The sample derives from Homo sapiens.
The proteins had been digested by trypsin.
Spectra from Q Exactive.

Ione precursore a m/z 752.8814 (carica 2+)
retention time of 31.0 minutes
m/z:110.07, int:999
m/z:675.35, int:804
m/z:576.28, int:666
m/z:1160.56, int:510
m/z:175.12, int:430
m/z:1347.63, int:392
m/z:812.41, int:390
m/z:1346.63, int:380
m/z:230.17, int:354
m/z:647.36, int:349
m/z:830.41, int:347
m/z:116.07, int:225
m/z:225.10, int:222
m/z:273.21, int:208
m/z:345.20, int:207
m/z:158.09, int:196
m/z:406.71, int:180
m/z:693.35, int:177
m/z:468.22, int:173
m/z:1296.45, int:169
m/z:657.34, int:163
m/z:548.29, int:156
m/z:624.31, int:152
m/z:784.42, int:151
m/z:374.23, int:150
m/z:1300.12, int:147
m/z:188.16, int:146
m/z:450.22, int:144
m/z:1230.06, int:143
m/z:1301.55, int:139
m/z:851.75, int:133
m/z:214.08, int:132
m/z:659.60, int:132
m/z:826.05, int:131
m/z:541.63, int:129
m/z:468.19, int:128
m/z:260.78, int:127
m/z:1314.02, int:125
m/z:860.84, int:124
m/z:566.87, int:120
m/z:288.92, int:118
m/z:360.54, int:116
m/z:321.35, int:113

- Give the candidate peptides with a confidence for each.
  * (tmt)-DGSSVHSTTASAR (prob. 99%)

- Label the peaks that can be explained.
  110.07 (imm(H)), 158.09 (y1-NH3), 175.12 (y1), 225.10 (internal-HS), 230.17 (intact tag), 345.20 (b1), 374.23 (a2), 406.71 (b6 2+), 450.22 (b7 2+), 548.29 (a4), 576.28 (b4), 647.36 (a5), 657.34 (b5-H2O), 675.35 (b5), 693.35 (y7), 784.42 (a6), 812.41 (b6), 830.41 (y8), 1160.56 (y12)

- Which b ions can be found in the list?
  b1, b4, b5, b6 and b7.

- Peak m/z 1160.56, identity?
  That's y12 at m/z 1160.56, in other words the last 12 residues (GSSVHSTTASAR), charge 1+.

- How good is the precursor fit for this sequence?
  The expected m/z is 752.8813, making the error +0.1 ppm.

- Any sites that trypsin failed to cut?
  No.